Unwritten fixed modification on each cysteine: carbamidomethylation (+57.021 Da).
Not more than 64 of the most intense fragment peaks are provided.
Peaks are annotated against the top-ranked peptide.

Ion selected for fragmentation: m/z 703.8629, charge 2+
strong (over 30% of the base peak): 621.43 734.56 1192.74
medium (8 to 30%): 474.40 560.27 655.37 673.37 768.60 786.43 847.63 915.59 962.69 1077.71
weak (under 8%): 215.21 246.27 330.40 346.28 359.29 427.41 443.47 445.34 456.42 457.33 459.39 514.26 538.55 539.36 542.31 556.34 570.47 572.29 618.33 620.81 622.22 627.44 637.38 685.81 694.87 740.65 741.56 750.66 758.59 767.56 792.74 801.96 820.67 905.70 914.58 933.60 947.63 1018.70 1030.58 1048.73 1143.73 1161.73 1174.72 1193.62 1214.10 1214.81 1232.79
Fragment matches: [(246.27, "y2"), (359.29, "y3"), (474.40, "y4"), (621.43, "y5"), (734.56, "y6"), (847.63, "y7"), (962.69, "y8"), (1077.71, "y9"), (1192.74, "y10"), (215.21, "b2"), (445.34, "b4"), (560.27, "b5"), (673.37, "b6"), (786.43, "b7"), (933.60, "b8"), (1048.73, "b9"), (1161.73, "b10"), (1232.79, "b11"), (1174.72, "y10-H2O"), (542.31, "b5-H2O"), (655.37, "b6-H2O"), (768.60, "b7-H2O"), (915.59, "b8-H2O"), (1030.58, "b9-H2O"), (1143.73, "b10-H2O"), (758.59, "a7"), (1193.62, "y10 isotope")]
Ranked matches: {"TIDDDLLFDIAR": 0.99}
Modified residues: none
Molecular formula: C62H99N15O22
Error: +1.7 ppm
Matched intensity: 87%
Cleavages seen: 10 of 11
Protein match: 5-methyltetrahydropteroyltriglutamate--homocysteine methyltransferase (metE, A6QE38)
Protein positions: 89-100
Organism: Staphylococcus aureus
Measured neutral mass: 1405.711 Da
Order not fixed by the main ion series: T1-I2

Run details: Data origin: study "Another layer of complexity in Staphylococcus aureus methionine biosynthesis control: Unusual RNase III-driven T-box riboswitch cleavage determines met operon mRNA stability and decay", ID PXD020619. The sample originates from Staphylococcus aureus subsp. aureus str. Newman. Recorded for this sample: strain: Newman; material: cells; medium: chemically defined medium without methionine; treatment: methionine addition after methionine deprivation; dose: 10 mM methionine. Cleavage enzyme: trypsin. MS2 resolution: low (0.5 m/z tolerance).